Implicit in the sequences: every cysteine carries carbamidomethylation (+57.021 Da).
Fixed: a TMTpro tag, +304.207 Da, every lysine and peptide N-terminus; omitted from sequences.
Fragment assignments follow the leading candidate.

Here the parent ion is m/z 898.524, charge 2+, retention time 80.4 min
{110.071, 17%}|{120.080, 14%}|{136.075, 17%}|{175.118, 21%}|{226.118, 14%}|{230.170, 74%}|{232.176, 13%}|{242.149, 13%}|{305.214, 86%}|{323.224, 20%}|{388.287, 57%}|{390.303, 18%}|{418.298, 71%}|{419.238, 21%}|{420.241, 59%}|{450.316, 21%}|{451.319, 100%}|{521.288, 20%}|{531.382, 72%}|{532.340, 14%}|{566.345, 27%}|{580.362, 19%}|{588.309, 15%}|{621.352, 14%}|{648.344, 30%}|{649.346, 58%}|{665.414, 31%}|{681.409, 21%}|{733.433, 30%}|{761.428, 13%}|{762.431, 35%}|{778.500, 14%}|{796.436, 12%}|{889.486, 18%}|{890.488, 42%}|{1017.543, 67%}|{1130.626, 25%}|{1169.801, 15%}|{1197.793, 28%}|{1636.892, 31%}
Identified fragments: 305.214 (intact tag) | 420.241 (b1) | 451.319 (y1) | 521.288 (b2) | 566.345 (y2) | 621.352 (a3) | 649.346 (b3) | 665.414 (y3) | 762.431 (b4) | 778.500 (y4) | 890.488 (b5)
Peptide candidates:
* DTQLQQIVDK, probability 0.99
Modified residues: only the fixed ones
Chemical formula: C66[13C]14H136N16[15N]4O25
Calculated mass: 1795.0337 Da
Intensity explained: 38%
Bonds covered: 9 of 9
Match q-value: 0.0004
Protein match: Calcineurin subunit B type 1 (Ppp3r1, Q63810)
Residues: 126-135
Precursor neutral mass: 1795.033 Da
Order not fixed by the main ion series: none

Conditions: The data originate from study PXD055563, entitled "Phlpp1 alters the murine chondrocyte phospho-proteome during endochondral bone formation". The analysed material came from Mus musculus. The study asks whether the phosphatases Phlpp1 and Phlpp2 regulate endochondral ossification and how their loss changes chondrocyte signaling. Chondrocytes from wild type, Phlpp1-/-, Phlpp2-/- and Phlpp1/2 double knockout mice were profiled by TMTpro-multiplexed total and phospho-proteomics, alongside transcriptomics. Experimental condition: material: chondrocytes; extract: total protein (unenriched); fraction: 01. Digestion protease: trypsin. What were the spectra measured on? Orbitrap Fusion Lumos.